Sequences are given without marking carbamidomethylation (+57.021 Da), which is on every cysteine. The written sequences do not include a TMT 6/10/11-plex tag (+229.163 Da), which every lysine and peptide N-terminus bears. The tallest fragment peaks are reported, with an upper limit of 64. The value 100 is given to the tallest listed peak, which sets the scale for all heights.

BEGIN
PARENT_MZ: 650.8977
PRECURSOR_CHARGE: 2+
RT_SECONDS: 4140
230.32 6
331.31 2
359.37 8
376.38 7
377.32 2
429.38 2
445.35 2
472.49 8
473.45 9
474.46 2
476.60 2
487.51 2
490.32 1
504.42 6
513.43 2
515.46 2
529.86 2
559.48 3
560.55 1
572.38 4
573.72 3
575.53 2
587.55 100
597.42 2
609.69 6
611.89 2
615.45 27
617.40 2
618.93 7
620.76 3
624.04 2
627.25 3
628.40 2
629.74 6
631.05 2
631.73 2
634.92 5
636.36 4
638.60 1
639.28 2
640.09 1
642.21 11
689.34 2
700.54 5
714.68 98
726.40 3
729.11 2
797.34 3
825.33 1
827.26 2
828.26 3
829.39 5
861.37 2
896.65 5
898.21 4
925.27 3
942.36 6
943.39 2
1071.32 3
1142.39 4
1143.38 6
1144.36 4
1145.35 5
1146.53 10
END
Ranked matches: {"ELDPIQK": 0.85}
Calculated monoisotopic mass: 1299.7804 Da
Mass error: +0.3 ppm
Bonds covered: 4 of 6
Observed mass: 1299.781 Da
Residues the ladder does not order: E1-L2, P4-I5
Assigned peaks:
376.38 y1+
504.42 y2+
714.68 y4+
472.49 b2+
587.55 b3+
487.51 y2-NH3+
331.31 a1+
559.48 a3+
642.21 precursor-H2O++
377.32 y1+ iso1

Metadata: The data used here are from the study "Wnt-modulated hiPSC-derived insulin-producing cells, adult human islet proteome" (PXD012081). The sample under study is from Homo sapiens. Sample details: run type: fraction series; material: hiPSC-derived pancreatic endocrine cells and adult pancreatic islets (mixed in TMT pool); extract: basic pH reversed-phase peptide fraction. Protease for the digest: trypsin. Acquisition details: instrument Orbitrap Fusion, fragmentation CID. Fragment masses are of low resolution, good to about 0.5 m/z.